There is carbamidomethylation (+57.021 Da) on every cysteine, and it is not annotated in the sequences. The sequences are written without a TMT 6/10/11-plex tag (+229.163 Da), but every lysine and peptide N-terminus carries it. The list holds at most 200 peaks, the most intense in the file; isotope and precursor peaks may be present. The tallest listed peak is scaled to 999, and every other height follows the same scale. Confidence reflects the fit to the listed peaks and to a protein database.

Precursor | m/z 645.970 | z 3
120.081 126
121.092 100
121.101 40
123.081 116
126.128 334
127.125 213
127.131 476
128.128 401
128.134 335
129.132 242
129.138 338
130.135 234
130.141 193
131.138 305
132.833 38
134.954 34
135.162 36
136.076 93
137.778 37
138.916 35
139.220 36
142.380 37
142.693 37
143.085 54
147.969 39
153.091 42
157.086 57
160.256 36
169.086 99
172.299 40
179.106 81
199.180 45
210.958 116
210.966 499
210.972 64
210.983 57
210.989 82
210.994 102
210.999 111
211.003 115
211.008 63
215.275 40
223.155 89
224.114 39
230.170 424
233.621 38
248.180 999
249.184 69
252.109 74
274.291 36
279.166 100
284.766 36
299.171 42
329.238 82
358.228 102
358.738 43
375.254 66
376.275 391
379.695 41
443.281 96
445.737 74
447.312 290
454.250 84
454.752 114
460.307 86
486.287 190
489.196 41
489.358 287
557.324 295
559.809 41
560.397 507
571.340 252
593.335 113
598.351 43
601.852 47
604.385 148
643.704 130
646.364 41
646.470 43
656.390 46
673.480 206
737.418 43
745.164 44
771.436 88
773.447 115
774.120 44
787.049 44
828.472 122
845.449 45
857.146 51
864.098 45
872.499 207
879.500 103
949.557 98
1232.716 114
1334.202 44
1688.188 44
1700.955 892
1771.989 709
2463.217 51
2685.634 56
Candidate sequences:
1. VNEDHDMSDQCK, very likely, 90%
Modifications: only the fixed ones
Chemical formula: C72[13C]8H128N20[15N]2O29S2
Matched intensity: 28%
Bonds covered: 3 of 11
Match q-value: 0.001
Precursor neutral mass: 1934.888 Da
Order not fixed by the main ion series: E3-C11
Peak assignments:
126.128: reporter
127.125: reporter
127.131: reporter
128.128: reporter
128.134: reporter
129.132: reporter
129.138: reporter
130.135: reporter
130.141: reporter
131.138: reporter
230.170: whole tag
329.238: b1
376.275: y1
443.281: b2

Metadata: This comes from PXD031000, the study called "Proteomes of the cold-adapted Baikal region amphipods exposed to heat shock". Conditions of this sample: organism: Eulimnogammarus cyaneus; material: whole body; mixed conditions: heat shock (24.6 °C, 24 h), control 6 °C before and after exposition, pooled reference. Proteolytic enzyme: trypsin. Measurements were performed with Q Exactive as the instrument. Fragment peaks have been charge-reduced to 1+ wherever their charge could be determined.